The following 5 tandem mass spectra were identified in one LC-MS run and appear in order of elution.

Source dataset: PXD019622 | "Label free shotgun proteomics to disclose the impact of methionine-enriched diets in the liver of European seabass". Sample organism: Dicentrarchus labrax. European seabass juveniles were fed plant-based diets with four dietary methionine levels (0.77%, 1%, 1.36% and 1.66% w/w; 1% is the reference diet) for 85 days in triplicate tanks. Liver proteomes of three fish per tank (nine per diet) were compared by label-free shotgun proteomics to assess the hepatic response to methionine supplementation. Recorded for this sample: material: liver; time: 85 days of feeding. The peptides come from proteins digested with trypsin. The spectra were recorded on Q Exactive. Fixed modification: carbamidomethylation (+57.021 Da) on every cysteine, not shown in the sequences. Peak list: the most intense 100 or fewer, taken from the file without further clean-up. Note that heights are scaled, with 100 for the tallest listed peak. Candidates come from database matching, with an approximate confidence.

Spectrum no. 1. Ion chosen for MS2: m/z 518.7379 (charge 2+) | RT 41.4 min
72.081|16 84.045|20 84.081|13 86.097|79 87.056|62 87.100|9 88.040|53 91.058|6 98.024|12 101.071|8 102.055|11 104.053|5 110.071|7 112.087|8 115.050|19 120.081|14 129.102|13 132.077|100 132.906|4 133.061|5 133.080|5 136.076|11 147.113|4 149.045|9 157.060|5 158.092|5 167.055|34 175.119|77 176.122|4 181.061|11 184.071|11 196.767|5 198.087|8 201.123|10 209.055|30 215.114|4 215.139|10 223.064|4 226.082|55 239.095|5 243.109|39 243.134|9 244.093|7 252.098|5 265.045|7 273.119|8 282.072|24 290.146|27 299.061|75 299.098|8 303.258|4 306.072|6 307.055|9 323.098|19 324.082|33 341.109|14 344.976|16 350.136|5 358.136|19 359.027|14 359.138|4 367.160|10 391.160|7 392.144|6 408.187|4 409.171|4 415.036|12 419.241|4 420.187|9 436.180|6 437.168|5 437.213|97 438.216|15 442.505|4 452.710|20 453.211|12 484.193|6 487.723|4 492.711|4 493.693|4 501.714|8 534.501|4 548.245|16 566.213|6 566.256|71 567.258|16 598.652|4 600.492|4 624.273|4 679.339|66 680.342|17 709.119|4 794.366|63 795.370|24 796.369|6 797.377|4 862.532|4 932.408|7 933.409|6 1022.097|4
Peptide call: NQDLEFDR
Reliability: firm
Order not fixed by the main ion series: N1-Q2
Peak identities: 84.045 -> E-18 immonium | 86.097 -> L/I immonium | 87.056 -> a1 | 87.100 -> L/I immonium+i | 88.040 -> D immonium | 101.071 -> Q immonium | 102.055 -> E immonium | 112.087 -> R-17 immonium | 120.081 -> F immonium | 158.092 -> y1-17 | 175.119 -> y1 | 176.122 -> y1+i | 215.114 -> a2 | 215.139 -> internal LE-28 | 226.082 -> b2-17 | 243.109 -> b2 | 243.134 -> internal LE | 244.093 -> internal QD | 273.119 -> y2-17 | 290.146 -> y2 | 341.109 -> b3-17 | 358.136 -> b3 | 359.138 -> b3+i | 392.144 -> internal EFD | 420.187 -> y3-17 | 437.213 -> y3 | 438.216 -> y3+i | 452.710 -> y7-18^2 | 453.211 -> y7-18^2+i | 548.245 -> y4-18 | 566.256 -> y4 | 567.258 -> y4+i | 679.339 -> y5 | 680.342 -> y5+i | 794.366 -> y6 | 795.370 -> y6+i | 796.369 -> y6+2i | 797.377 -> y6+3i

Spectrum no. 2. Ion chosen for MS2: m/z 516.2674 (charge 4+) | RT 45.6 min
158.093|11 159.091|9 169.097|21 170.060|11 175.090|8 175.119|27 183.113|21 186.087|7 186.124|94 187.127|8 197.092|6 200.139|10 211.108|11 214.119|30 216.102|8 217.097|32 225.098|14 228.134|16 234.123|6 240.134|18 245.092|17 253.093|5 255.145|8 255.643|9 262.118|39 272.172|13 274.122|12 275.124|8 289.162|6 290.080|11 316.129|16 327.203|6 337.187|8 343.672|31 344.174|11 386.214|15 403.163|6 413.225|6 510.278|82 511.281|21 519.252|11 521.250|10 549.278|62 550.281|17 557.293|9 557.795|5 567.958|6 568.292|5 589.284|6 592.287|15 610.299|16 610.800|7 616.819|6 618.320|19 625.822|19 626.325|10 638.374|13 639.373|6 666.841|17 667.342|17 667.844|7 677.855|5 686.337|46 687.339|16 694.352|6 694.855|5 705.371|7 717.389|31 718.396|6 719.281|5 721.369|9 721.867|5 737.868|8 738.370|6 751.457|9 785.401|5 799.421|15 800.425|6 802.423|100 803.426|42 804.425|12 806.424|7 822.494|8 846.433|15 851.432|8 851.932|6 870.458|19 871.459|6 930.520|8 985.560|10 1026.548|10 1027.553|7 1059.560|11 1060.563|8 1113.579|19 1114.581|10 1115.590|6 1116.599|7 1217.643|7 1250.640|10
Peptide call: FNVNLSHHSGVALHYNPR
Reliability: good
Source protein: Galectin (LOC127362363, A0A8C4DDN3) | Order not fixed by the main ion series: F1-N2, N4-L5, G10-V11
Peak identities: 158.093 -> y1-17 | 175.119 -> y1 | 228.134 -> internal GVA | 234.123 -> a2 | 245.092 -> b2-17 | 255.145 -> y2-17 | 262.118 -> b2 | 272.172 -> y2 | 327.203 -> internal VNL | 343.672 -> y5^2 | 344.174 -> y5^2+i | 386.214 -> y3 | 549.278 -> y4 | 550.281 -> y4+i | 557.293 -> y10^2 | 557.795 -> y10^2+i | 567.958 -> y15^3 | 568.292 -> y15^3+i | 616.819 -> y11-18^2 | 625.822 -> y11^2 | 626.325 -> y11^2+i | 686.337 -> y5 | 687.339 -> y5+i | 694.352 -> y12^2 | 694.855 -> y12^2+i | 737.868 -> y13^2 | 738.370 -> y13^2+i | 785.401 -> y14-18^2 | 799.421 -> y6 | 800.425 -> y6+i | 851.432 -> y15^2 | 851.932 -> y15^2+i | 870.458 -> y7 | 871.459 -> y7+i | 1026.548 -> y9 | 1027.553 -> y9+i | 1113.579 -> y10 | 1114.581 -> y10+i | 1115.590 -> y10+2i | 1116.599 -> y10+3i | 1250.640 -> y11

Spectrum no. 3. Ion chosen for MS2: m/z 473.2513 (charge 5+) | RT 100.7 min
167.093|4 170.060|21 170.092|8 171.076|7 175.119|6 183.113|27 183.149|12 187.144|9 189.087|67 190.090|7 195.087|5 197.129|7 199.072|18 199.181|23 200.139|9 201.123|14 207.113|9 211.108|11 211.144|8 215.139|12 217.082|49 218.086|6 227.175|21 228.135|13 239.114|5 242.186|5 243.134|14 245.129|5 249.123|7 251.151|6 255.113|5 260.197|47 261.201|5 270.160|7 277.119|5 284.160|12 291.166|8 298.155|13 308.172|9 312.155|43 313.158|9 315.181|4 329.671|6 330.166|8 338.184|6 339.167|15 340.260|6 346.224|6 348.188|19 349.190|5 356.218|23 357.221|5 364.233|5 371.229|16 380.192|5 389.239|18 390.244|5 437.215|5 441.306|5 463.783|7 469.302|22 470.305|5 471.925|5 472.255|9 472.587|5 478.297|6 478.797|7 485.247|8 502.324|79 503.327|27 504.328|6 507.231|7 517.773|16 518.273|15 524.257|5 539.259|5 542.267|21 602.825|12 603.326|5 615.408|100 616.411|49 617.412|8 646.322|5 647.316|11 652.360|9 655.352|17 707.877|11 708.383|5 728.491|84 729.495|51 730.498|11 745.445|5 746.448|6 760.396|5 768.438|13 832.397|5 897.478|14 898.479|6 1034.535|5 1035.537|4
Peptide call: WKGPSFEVQVGLHELLGHGSGK
Reliability: firm
Source protein: Dipeptidyl peptidase 3 (dpp3, A0A8C4DG59) | Order not fixed by the main ion series: W1-K2, G3-E7, V8-Q9, G11-L12, S20-K22
Peak identities: 291.166 -> y3 | 298.155 -> b2-17 | 315.181 -> b2 | 348.188 -> y4 | 349.190 -> y4+i | 485.247 -> y5 | 517.773 -> y10^2 | 518.273 -> y10^2+i | 524.257 -> y6-18 | 539.259 -> b5-17 | 542.267 -> y6 | 602.825 -> y12^2 | 603.326 -> y12^2+i | 652.360 -> y13^2 | 655.352 -> y7 | 707.877 -> y14-17^2 | 708.383 -> y14-17^2+i | 768.438 -> y8 | 832.397 -> b7 | 897.478 -> y9 | 898.479 -> y9+i | 1034.535 -> y10 | 1035.537 -> y10+i

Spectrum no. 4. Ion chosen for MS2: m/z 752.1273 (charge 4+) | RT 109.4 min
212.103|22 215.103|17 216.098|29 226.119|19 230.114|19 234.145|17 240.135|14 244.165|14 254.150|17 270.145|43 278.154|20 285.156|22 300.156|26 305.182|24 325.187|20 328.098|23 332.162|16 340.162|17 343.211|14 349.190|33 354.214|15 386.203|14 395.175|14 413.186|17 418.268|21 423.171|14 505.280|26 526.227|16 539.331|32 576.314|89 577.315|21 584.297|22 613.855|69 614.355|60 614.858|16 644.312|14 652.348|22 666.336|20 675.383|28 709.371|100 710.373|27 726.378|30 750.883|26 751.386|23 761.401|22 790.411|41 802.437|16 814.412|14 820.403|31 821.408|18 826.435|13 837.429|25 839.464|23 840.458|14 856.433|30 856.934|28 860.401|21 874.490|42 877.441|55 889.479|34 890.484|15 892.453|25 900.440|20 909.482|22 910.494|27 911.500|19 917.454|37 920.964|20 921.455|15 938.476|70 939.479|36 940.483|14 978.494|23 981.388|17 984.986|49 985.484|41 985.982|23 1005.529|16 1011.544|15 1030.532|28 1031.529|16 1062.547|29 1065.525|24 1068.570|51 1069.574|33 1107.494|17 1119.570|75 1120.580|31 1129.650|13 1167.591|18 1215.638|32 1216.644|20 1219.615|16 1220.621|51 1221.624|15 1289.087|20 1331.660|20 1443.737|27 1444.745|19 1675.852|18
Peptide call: LDNDRVIGFHYLGPNAGEVTQGFGVAMK
Reliability: firm
Order not fixed by the main ion series: L1-I7, G8-F9, G13-N15, A16-E18, G24-V25, M27-K28
Peak identities: 278.154 -> y2 | 332.162 -> y3-17 | 340.162 -> internal GPNA | 349.190 -> y3 | 386.203 -> internal VTQG | 505.280 -> y5 | 584.297 -> b10^2 | 652.348 -> y6 | 709.371 -> y7 | 710.373 -> y7+i | 790.411 -> b14-18^2 | 820.403 -> y8-17 | 821.408 -> y8-17+i | 826.435 -> b7 | 837.429 -> y8 | 856.433 -> b15^2 | 856.934 -> b15^2+i | 938.476 -> y9 | 939.479 -> y9+i | 940.483 -> y9+2i | 984.986 -> b18^2 | 985.484 -> b18^2+i | 985.982 -> b18^2+2i | 1030.532 -> b9 | 1031.529 -> b9+i | 1167.591 -> b10 | 1443.737 -> b12 | 1444.745 -> b12+i | 1675.852 -> y17
Probably mixed in: STVFGTALSYTSLR (2+, m/z 751.90): 726.378 -> y6 | 839.464 -> y7 | 910.494 -> y8 | 1011.544 -> y9 | 1068.570 -> y10 | 1215.638 -> y11

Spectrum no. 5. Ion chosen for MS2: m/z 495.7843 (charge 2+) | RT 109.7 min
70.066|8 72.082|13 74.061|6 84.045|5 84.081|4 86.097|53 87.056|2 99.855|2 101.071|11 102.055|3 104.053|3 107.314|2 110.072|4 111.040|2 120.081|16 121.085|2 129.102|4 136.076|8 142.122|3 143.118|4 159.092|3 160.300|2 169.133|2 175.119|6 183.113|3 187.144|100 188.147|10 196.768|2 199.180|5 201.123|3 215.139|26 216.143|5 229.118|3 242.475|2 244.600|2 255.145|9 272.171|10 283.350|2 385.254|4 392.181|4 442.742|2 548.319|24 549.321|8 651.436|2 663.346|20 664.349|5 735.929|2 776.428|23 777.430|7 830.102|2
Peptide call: TLLDYLPR
Reliability: firm
Source protein: Protein transport protein Sec24C (sec24c, A0A8C4IK23) | Order not fixed by the main ion series: T1-L2
Peak identities: 70.066 -> P immonium | 74.061 -> a1 | 86.097 -> L/I immonium | 136.076 -> Y immonium | 175.119 -> y1 | 187.144 -> a2 | 188.147 -> a2+i | 201.123 -> internal LD-28 | 215.139 -> b2 | 216.143 -> b2+i | 229.118 -> internal LD | 255.145 -> y2-17 | 272.171 -> y2 | 385.254 -> y3 | 392.181 -> internal LDY | 548.319 -> y4 | 549.321 -> y4+i | 663.346 -> y5 | 664.349 -> y5+i | 776.428 -> y6 | 777.430 -> y6+i